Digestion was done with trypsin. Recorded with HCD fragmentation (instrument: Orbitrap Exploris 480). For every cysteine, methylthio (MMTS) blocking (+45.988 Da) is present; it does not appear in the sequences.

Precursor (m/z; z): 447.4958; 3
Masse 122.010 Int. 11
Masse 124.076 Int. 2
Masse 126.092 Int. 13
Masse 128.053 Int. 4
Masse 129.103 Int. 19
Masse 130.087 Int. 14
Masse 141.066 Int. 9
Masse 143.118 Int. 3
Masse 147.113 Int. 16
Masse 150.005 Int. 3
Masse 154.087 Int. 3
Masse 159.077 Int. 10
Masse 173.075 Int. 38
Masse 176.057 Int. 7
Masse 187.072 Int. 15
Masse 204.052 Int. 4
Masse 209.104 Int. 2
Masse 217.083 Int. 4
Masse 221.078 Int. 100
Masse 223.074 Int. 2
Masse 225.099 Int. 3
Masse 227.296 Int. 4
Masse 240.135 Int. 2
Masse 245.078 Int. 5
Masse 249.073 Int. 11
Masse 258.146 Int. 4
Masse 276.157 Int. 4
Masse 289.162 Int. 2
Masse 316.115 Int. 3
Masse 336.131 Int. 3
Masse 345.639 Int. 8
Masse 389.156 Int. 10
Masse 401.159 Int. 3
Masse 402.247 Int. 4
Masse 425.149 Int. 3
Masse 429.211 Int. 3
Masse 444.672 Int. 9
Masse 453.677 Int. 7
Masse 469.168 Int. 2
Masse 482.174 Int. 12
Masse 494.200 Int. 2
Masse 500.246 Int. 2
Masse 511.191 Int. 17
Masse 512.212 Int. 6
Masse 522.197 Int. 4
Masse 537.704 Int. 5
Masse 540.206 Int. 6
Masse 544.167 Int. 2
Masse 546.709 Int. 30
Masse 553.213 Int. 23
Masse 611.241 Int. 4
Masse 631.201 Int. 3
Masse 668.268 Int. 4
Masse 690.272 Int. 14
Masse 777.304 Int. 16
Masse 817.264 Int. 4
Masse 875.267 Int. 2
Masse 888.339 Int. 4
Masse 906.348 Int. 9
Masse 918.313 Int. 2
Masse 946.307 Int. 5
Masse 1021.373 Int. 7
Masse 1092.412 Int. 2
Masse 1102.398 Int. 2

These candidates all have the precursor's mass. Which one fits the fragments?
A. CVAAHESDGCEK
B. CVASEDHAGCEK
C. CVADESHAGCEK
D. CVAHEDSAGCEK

(C)
In terms of matched b and y ions, the counts are 9 for A, 12 for B, 16 for C and 10 for D.

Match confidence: 0.99
Assignments: 122.010 [a(1)], 129.103 [y(1)-H2O], 130.087 [y(1)-NH3], 147.113 [y(1)], 159.077 [int AD-CO], 187.072 [int AD], 209.104 [int HA], 217.083 [int ES], 221.078 [a(2)], 225.099 [int SH], 245.078 [int DE], 249.073 [b(2)], 258.146 [y(2)-H2O], 276.157 [y(2)], 316.115 [int ADE], 345.639 [y(6)^2], 389.156 [y(7)^2], 425.149 [y(3)], 444.672 [y(8)-H2O^2], 453.677 [y(8)^2], 469.168 [int DESH], 482.174 [y(4)], 511.191 [y(9)^2], 537.704 [y(10)-H2O^2], 546.709 [y(10)^2], 553.213 [y(5)], 690.272 [y(6)], 777.304 [y(7)], 888.339 [y(8)-H2O], 906.348 [y(8)], 1021.373 [y(9)], 1092.412 [y(10)]